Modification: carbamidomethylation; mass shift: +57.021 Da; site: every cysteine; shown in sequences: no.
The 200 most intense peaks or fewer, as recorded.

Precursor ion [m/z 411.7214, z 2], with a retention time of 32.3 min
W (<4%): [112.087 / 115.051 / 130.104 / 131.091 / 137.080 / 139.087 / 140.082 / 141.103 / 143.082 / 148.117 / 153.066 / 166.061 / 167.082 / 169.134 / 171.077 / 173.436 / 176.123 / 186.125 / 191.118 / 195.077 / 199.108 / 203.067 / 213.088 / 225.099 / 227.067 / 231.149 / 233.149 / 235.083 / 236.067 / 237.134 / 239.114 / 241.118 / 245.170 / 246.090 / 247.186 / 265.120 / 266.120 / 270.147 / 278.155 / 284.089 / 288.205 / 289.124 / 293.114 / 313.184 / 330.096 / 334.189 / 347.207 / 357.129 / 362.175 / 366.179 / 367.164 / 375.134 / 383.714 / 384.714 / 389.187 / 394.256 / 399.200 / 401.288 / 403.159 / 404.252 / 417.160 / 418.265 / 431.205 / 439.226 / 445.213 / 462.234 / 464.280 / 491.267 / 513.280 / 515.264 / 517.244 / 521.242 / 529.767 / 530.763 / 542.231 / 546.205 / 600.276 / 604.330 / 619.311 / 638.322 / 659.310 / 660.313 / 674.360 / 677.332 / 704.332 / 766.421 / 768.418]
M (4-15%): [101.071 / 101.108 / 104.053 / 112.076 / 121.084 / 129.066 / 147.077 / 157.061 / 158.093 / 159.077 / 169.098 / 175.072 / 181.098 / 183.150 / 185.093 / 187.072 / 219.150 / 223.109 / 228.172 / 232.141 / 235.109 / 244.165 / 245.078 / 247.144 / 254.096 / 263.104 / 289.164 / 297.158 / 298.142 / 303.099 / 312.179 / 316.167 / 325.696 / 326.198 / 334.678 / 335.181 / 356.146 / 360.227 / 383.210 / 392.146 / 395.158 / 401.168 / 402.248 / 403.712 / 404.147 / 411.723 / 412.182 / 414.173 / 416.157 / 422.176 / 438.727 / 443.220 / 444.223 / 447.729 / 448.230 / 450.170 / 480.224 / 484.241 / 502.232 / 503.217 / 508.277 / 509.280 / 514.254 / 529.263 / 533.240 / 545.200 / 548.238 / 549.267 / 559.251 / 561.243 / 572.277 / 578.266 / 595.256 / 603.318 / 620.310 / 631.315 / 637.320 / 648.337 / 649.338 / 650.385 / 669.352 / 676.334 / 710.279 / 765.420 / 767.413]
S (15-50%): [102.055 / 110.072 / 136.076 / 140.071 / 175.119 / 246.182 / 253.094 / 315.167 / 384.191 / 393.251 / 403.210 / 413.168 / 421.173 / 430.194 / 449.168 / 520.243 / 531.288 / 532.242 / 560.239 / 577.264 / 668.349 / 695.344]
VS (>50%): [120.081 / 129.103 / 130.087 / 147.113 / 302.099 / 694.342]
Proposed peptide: KGEDFVK (confident)
Mods: none
Formula: C37H59N9O12
Calculated mass: 821.4283 Da
Intensity explained: 49%
Backbone bonds with an ion: 6 of 6
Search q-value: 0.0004
From protein: Malate dehydrogenase, mitochondrial (MDH2, P40926)
Species: Homo sapiens
Residues the ladder does not order: none
Ions assigned: 147.11 y1, 246.18 y2, 393.25 y3, 508.28 y4, 637.32 y5, 694.34 y6, 186.13 b2, 315.17 b3, 430.19 b4, 577.26 b5, 676.33 b6, 129.10 y1-H2O, 130.09 y1-NH3, 228.17 y2-H2O, 619.31 y5-H2O, 169.10 b2-NH3, 297.16 b3-H2O, 298.14 b3-NH3, 559.25 b5-H2O, 560.24 b5-NH3, 659.31 b6-NH3, 101.11 a1, 549.27 a5, 648.34 a6, 403.21 parent-NH3++, 411.72 parent++, 284.09 internal GED-H2O, 302.10 internal GED, 392.15 internal EDF, 449.17 internal GEDF, 102.06 imm(E), 120.08 imm(F), 121.08 imm(F) isotope, 130.10 y1-H2O isotope, 131.09 y1-NH3 isotope, 148.12 y1 isotope, 247.19 y2 isotope, 394.26 y3 isotope, 403.71 parent-NH3++ isotope, 450.17 internal GEDF isotope, 509.28 y4 isotope, 561.24 b5-NH3 isotope, 578.27 b5 isotope, 638.32 y5 isotope, 649.34 a6 isotope, 660.31 b6-NH3 isotope, 677.33 b6 isotope, 695.34 y6 isotope

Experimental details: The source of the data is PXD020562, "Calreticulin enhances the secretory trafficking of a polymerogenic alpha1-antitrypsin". This sample is of Homo sapiens origin. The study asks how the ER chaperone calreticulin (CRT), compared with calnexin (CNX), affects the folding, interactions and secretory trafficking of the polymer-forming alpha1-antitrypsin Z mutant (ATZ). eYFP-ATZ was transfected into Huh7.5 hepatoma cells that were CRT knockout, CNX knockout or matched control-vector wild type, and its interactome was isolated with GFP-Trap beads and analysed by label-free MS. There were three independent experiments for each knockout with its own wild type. Recorded for this sample: strain: Huh7.5; material: hepatoma cells; treatment: transfected with eYFP-ATZ; extract: GFP-Trap pull-down of eYFP-ATZ. Proteins were cut into peptides with trypsin. The fragmentation method was HCD.